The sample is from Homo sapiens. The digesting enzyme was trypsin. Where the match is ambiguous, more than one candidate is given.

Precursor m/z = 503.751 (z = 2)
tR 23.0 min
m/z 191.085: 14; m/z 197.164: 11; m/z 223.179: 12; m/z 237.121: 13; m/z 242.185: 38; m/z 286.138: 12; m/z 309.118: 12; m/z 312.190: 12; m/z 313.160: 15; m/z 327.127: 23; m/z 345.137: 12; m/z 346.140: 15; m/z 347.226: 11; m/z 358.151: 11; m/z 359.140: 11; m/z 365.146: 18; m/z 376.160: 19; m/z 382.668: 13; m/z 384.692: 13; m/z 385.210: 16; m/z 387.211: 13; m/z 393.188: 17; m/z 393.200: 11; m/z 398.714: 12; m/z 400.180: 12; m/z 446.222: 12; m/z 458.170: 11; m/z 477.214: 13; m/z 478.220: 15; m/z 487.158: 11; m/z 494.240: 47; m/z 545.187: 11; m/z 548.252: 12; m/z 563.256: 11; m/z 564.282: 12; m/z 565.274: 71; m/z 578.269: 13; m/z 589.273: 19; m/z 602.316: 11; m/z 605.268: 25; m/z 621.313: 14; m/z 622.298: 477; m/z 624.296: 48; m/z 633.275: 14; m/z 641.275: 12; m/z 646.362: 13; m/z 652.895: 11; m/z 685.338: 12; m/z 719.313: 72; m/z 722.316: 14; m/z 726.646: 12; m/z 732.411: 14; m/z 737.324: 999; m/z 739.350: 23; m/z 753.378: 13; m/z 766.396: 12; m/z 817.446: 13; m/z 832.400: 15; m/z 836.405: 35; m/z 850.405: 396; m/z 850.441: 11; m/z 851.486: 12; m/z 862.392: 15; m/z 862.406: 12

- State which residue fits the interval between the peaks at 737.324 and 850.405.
  The spacing of 113.081 matches leucine or isoleucine (L/I), whose residue mass is 113.084.

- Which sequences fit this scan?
  #1 [Carbamidomethyl]-VIDGATMSR, probable

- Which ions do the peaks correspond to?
    242.185 a2
  286.138 internal IDG
  376.160 y3-NH3
  385.210 b3
  393.188 y3
  477.214 y4-NH3
  494.240 y4
  548.252 y5-NH3
  565.274 y5
  605.268 y6-NH3
  622.298 y6
  719.313 y7-H2O
  737.324 y7
  832.400 b8
  850.405 y8

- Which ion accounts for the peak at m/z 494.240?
  The ion y4 gives the peak at m/z 494.240; it corresponds to the last 4 residues (TMSR), charge 1+.

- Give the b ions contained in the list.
  b3 and b8.

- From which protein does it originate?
  Lipoamide acyltransferase component of branched-chain alpha-keto acid dehydrogenase complex, mitochondrial (DBT, P11182), residues 454 to 462.

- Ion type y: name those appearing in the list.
  y3, y4, y5, y6, y7 and y8.